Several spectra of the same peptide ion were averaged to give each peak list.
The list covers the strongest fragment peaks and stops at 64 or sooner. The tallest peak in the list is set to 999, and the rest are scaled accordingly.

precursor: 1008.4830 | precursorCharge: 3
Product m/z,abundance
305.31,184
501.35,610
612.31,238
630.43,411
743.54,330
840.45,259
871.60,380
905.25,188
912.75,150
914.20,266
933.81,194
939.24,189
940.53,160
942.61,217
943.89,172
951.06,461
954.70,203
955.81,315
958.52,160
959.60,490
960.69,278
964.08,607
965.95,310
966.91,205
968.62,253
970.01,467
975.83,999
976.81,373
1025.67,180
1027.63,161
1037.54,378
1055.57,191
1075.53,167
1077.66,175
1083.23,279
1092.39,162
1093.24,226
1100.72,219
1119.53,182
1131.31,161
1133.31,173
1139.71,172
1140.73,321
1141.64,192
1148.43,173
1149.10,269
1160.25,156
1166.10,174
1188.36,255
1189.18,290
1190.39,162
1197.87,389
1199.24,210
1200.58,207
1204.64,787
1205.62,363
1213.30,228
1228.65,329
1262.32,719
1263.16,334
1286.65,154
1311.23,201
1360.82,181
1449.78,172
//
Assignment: EGSINEDIVKEAS(+79.97)ITEEVEQIEPVTGK
Assignment confidence: fair, 70%
Other candidates: EGSINEDIVKEASIT(+79.97)EEVEQIEPVTGK [speculative, 20%]; EGS(+79.97)INEDIVKEASITEEVEQIEPVTGK [speculative, 10%]
The fragments leave the site open.
Fragment assignments, assuming the first: 305.31 [y3] | 501.35 [y5 or b5] | 612.31 [b6-H2O] | 630.43 [y6] | 743.54 [y7] | 840.45 [b8-H2O] | 871.60 [y8] | 914.20 [b17-H3PO4++] | 940.53 [b9-NH3] | 965.95 [y26+++] | 970.01 [y17++] | 975.83 [precursor-H3PO4+++] | 1092.39 [b20-H3PO4++] | 1131.31 [y20-H2O++] | 1197.87 [y21++ or b21++] | 1213.30 [b22-H3PO4++ or y22-H3PO4++] | 1228.65 [y11] | 1262.32 [y22++ or b22++]

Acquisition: The analysed material came from Plasmodium falciparum. Fragmentation mode: CID. Fragment m/z values are accurate only to about 0.5.